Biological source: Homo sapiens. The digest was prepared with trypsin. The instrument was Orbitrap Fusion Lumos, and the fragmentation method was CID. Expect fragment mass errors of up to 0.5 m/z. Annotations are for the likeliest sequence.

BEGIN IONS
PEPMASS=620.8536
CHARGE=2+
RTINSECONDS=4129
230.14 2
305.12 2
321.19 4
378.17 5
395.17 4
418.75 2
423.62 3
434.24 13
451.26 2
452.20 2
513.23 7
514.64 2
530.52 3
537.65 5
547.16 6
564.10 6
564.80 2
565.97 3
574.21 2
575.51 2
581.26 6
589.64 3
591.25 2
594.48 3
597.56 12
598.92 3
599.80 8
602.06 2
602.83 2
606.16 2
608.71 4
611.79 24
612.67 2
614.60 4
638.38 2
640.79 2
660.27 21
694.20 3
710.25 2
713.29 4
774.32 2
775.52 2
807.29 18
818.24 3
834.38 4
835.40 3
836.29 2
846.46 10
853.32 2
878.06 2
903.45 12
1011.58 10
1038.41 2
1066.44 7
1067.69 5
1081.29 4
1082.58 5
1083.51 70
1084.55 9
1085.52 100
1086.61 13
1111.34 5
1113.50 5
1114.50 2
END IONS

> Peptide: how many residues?
Residue count: 7.

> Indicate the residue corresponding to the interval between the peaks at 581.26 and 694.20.
The interval measures 112.94 and matches leucine or isoleucine (L/I), residue mass 113.08.

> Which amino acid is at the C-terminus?
Residue: arginine (R).

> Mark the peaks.
395.17,y3 +GYR
581.26,y4 +W
694.20,y5 +L
807.29,y6 +L
434.24,b1 +(+304.21)-E
547.16,b2 +L
660.27,b3 +L
846.46,b4 +W
903.45,b5 +G
1066.44,b6 +Y
378.17,y3-NH3
564.10,y4-NH3
611.79,parent-H2O^2

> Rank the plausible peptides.
1. (+304.21)-ELLWGYR (0.98)

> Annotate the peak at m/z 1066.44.
Peak m/z 1066.44 -> b6: the first 6 residues (ELLWGY), charge 1+.